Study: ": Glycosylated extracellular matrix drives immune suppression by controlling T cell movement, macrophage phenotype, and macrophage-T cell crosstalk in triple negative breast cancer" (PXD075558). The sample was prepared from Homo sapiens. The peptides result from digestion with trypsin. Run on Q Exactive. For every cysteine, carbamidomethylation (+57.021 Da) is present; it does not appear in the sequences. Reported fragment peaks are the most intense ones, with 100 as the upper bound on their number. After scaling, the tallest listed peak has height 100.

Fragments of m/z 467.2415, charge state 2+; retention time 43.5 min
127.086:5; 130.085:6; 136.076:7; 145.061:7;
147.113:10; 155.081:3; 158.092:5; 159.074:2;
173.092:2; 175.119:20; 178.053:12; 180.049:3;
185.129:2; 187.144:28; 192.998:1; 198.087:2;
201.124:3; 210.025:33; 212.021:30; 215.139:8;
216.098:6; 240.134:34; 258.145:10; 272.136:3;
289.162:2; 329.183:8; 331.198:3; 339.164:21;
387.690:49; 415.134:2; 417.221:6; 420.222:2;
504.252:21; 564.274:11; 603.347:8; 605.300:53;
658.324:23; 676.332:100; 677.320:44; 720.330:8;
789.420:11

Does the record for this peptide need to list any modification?
Yes. Modification entry: carbamylation on the N-terminus.

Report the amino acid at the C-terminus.
R, that is, arginine.

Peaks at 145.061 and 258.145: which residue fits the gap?
The gap comes to 113.084. The residue that fits is leucine or isoleucine (L/I), residue mass 113.084.

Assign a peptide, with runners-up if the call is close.
[Carbamyl]-TIATSQNR [good, 90%]

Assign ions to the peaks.
b1 145.061, int(AT-H2O) 155.081, y1-NH3 158.092, int(AT) 173.092, y1 175.119, int(IA) 185.129, int(SQ-H2O) 198.087, int(SQ) 216.098, b2-H2O 240.134, b2 258.145, y2-NH3 272.136, y2 289.162, b3 329.183, y3 417.221, y4 504.252, y5 605.300, y6-H2O 658.324, y6 676.332, y7 789.420

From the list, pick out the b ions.
b1, b2 and b3.

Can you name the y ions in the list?
y1, y2, y3, y4, y5, y6 and y7.

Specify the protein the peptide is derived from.
Prohibitin-2 (PHB2, Q99623), residues 263 to 270.